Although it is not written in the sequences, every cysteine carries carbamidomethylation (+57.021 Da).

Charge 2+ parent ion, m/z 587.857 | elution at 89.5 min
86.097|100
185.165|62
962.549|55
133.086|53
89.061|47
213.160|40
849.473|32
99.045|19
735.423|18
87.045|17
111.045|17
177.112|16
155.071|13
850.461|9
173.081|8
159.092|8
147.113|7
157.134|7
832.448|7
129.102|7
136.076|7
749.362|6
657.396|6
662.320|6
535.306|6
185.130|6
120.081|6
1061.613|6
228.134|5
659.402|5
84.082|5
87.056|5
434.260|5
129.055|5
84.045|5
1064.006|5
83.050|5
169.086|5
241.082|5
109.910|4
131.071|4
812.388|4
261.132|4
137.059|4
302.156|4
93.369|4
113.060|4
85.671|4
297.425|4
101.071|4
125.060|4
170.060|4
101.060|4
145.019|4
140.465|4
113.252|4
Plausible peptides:
  LVINSLTSSLK 99%
Mods: none; Chemical formula: C52H95N13O17; Intensity explained: 50%; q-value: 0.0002; From protein: U3 small nucleolar RNA-associated protein 10 (UTP10, P42945); Protein positions: 1621-1631
Marked peaks:
86.097|100 <L/I immonium>
185.165|62 <a2>
962.549|55 <y9>
133.086|53 <?>
89.061|47 <?>
213.160|40 <b2>
849.473|32 <y8>
99.045|19 <?>
735.423|18 <y7>
87.045|17 <?>
111.045|17 <?>
177.112|16 <?>
155.071|13 <?>
850.461|9 <?>
173.081|8 <?>
159.092|8 <?>
147.113|7 <y1>
157.134|7 <?>
832.448|7 <y8-NH3>
129.102|7 <y1-H2O>
136.076|7 <?>
749.362|6 <?>
657.396|6 <?>
662.320|6 <?>
535.306|6 <y5>
185.130|6 <?>
120.081|6 <?>
1061.613|6 <y10>
228.134|5 <int IN>
659.402|5 <?>
84.082|5 <K-NH3 immonium>
87.056|5 <N immonium>
434.260|5 <y4>
129.055|5 <?>
84.045|5 <?>
1064.006|5 <?>
83.050|5 <?>
169.086|5 <?>
241.082|5 <?>
109.910|4 <?>
131.071|4 <?>
812.388|4 <?>
261.132|4 <?>
137.059|4 <?>
302.156|4 <?>
93.369|4 <?>
113.060|4 <?>
85.671|4 <?>
297.425|4 <?>
101.071|4 <?>
125.060|4 <?>
170.060|4 <?>
101.060|4 <?>
145.019|4 <?>
140.465|4 <?>
113.252|4 <?>

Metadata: The sample was sourced from Saccharomyces cerevisiae. Sample conditions: treatment: anti-FLAG pull-down (bait Xrn1-FLAG); extract: SDS-PAGE in-gel tryptic digest. Cleavage enzyme: trypsin. MS2 spectra: HCD, acquired on Q Exactive.